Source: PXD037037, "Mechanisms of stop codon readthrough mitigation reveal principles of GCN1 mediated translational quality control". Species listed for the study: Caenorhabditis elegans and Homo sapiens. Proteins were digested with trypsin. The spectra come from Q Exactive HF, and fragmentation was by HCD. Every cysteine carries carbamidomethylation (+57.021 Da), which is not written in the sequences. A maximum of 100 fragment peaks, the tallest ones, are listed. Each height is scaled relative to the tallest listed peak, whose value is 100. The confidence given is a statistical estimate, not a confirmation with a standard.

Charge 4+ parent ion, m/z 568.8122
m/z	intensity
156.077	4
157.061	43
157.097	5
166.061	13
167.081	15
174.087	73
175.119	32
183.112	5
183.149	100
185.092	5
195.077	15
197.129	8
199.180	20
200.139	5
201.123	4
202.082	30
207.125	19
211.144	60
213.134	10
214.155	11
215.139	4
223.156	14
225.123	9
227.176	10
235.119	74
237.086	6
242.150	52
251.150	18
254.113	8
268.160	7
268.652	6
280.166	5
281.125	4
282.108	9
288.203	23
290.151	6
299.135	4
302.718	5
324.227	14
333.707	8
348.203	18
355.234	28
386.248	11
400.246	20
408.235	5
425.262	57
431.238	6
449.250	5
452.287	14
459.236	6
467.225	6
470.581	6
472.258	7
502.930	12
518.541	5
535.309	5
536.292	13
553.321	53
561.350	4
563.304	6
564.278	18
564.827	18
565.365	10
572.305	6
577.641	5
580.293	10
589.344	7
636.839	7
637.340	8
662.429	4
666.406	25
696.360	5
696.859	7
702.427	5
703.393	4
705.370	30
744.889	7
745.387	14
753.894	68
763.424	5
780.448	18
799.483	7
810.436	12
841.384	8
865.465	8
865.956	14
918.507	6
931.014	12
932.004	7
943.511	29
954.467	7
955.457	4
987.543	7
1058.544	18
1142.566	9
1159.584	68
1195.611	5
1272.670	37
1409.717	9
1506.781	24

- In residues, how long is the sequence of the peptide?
  It contains 19 residues.

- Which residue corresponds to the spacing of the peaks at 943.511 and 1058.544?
  Gap of 115.033 observed, consistent with residue mass 115.027 for aspartate (D).

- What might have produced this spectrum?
  NSPLLQLPHITDYNLQHLR
Confidence: 99%
Other candidates: none

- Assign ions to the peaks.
    157.10 internal SP-CO
  167.08 internal SP-H2O
  174.09 a2
  175.12 y1
  183.15 internal PL-CO
  185.09 internal SP
  197.13 internal IT-H2O
  199.18 internal LL-CO
  202.08 b2
  207.13 internal PH-CO
  211.14 internal PL
  213.13 y3^2
  214.16 internal LQ-CO
  215.14 internal IT
  223.16 internal HI-CO
  227.18 internal LL
  235.12 internal PH
  242.15 internal LQ
  251.15 internal HI
  268.65 y4-NH3^2
  281.13 b3-H2O
  282.11 b3-NH3
  288.20 y2
  299.14 b3
  324.23 internal PLL
  333.71 y5^2
  348.20 internal LPH
  355.23 internal LLQ
  408.24 y3-NH3
  425.26 y3
  449.25 internal PHIT
  452.29 internal PLLQ
  467.23 internal HITD
  470.58 y11^3
  472.26 y7^2
  502.93 y12^3
  518.54 y17^4
  535.31 y4-H2O
  536.29 y4-NH3
  553.32 y4
  564.28 internal PHITD
  580.29 y9^2
  636.84 y10^2
  637.34 y10^2 M+1
  662.43 internal PLLQLP
  666.41 y5
  696.36 y11-H2O^2
  696.86 y11-NH3^2
  705.37 y11^2
  744.89 y12-H2O^2
  745.39 y12-NH3^2
  753.89 y12^2
  763.42 y6-NH3
  780.45 y6
  810.44 y13^2
  865.47 y14-H2O^2
  865.96 y14-NH3^2
  931.01 y15^2
  943.51 y7
  987.54 y16^2
  1058.54 y8
  1142.57 y9-NH3
  1159.58 y9
  1272.67 y10
  1409.72 y11
  1506.78 y12